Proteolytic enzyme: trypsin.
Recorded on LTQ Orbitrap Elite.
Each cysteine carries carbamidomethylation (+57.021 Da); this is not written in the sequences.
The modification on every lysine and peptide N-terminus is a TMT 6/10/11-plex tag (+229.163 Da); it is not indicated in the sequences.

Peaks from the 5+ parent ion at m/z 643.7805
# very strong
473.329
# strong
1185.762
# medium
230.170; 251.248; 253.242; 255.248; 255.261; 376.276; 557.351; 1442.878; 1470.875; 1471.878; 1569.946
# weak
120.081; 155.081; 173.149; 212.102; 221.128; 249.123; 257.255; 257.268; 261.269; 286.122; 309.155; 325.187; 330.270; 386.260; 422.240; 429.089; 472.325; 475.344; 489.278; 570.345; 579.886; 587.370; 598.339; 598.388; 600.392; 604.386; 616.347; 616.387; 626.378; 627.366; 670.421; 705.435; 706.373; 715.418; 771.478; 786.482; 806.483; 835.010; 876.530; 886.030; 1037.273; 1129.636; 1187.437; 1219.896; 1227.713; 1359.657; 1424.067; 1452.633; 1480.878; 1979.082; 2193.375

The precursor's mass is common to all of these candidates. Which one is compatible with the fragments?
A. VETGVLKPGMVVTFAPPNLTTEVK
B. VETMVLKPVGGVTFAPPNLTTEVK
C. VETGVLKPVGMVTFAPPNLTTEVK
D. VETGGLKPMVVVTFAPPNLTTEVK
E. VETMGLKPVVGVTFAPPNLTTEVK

A, that is, VETGVLKPGMVVTFAPPNLTTEVK. For the b and y ions, the match counts are 13 for A, 8 for B, 11 for C, 10 for D and 8 for E.

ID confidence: 99%
Peak identities: F immonium at 120.081; cleaved tag at 230.170; int. PGM at 286.122; int. PPN at 309.155; int. PNL at 325.187; y1 at 376.276; int. PPNL at 422.240; y2 at 475.344; b4-H2O at 598.339; y3 at 604.386; b4 at 616.347; b9^2 at 670.421; y4 at 705.435; b5 at 715.418; y5 at 806.483; b12^2 at 835.010; b13-H2O^2 at 876.530; b7 at 1185.762; y9 at 1227.713; a10 at 1442.878; b10 at 1470.875; b10 M+1 at 1471.878; b11 at 1569.946